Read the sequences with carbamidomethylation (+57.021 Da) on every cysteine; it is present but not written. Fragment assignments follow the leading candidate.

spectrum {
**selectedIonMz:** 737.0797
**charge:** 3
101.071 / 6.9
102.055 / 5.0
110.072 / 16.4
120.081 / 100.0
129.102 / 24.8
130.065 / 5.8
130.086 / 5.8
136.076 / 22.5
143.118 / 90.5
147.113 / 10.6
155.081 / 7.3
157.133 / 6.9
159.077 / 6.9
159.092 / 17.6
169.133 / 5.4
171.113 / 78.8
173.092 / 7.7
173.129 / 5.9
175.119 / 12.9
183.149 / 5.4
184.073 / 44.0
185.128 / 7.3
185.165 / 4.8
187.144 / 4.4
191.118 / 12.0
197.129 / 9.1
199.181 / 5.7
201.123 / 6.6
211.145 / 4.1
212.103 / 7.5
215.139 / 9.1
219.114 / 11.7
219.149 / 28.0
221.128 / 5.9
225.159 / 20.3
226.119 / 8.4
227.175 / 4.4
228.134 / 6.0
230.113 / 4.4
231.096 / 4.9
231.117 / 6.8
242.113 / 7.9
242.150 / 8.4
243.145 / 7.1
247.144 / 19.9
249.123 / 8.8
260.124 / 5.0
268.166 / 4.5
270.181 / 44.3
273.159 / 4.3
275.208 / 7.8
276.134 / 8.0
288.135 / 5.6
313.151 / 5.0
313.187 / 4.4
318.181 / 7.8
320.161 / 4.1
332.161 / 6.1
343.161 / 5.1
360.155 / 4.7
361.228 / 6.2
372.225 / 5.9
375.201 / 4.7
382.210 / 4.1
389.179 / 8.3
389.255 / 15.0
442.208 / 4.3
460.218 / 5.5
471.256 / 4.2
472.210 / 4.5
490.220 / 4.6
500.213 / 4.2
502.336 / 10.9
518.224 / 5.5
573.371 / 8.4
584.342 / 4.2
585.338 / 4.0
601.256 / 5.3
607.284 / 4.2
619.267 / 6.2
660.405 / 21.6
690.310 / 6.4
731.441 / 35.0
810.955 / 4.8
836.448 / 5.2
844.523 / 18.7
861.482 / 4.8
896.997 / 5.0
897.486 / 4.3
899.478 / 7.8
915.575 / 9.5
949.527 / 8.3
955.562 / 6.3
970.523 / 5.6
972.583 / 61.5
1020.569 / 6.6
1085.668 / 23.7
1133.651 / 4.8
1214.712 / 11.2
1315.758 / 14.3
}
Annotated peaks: 102.055 immonium E | 120.081 immonium F | 129.102 y(1)-H2O | 130.086 y(1)-NH3 | 143.118 a(2) | 147.113 y(1) | 155.081 int AT-H2O | 157.133 int AI-CO | 159.077 int TG | 171.113 b(2) | 173.092 int AT | 185.128 int AI | 191.118 int FA-CO | 212.103 int ATG-H2O | 219.114 int FA | 219.149 int VF-CO | 221.128 int TF-CO | 228.134 int LN | 230.113 int ATG | 231.096 int TE | 242.113 int TGT-H2O | 242.150 int IGA | 243.145 int NK | 247.144 int VF | 249.123 int TF | 260.124 int TGT | 270.181 b(3) | 275.208 y(2) | 313.187 int GAIA | 318.181 int VFA | 320.161 int FAT | 372.225 y(3)-NH3 | 389.255 y(3) | 502.336 y(4) | 573.371 y(5) | 660.405 y(6) | 731.441 y(7) | 810.955 y(16)(2+) | 844.523 y(8) | 861.482 y(17)(2+) | 896.997 y(18)(2+) | 955.562 y(10)-NH3 | 970.523 y(19)(2+) | 972.583 y(10) | 1085.668 y(11) | 1214.712 y(12) | 1315.758 y(13)
Putative IDs:
1) GIVFATGTFTEIGAIASALNKK (near certain, 99%)
PTMs: none
Chemical formula: C101H165N25O30
Calculated mass: 2208.2154 Da
Error: +0.8 ppm
Share of listed intensity explained: 67%
Bonds covered: 17 of 21
Organism: Neurospora crassa
Neutral mass: 2208.217 Da
Stretches of unproven order: G1-I2, G7-F9, G13-A14

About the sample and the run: The specimen is from Neurospora crassa. Experimental condition: strain: FGSC 2489; genotype: wild type; medium: Vogel's salts, pre-grown on 2% sucrose; treatment: glucomannodextrins; dose: 2 mM; time: 2 minute. The proteins underwent trypsin digestion. Instrument for these spectra: Q Exactive.